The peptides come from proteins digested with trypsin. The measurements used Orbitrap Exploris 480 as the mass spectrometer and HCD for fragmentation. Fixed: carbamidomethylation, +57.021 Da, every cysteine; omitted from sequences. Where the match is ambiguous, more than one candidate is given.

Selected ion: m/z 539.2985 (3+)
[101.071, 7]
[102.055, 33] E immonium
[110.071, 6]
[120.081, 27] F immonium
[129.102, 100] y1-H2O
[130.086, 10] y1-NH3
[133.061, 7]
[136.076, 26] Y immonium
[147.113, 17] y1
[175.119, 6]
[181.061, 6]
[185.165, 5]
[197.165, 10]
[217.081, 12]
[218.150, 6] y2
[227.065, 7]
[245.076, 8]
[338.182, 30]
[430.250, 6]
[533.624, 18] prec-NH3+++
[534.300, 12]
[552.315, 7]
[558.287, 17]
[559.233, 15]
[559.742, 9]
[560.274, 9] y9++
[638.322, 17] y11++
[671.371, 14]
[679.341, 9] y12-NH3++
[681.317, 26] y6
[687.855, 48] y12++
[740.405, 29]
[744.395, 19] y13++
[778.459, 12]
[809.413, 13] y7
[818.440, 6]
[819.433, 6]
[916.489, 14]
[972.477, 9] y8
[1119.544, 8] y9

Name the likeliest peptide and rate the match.
KIVGVFYKGNEYAK 0.99

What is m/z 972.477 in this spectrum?
The peak at m/z 972.477 is the ion y8, which here means the last 8 residues (YKGNEYAK), charge 1+.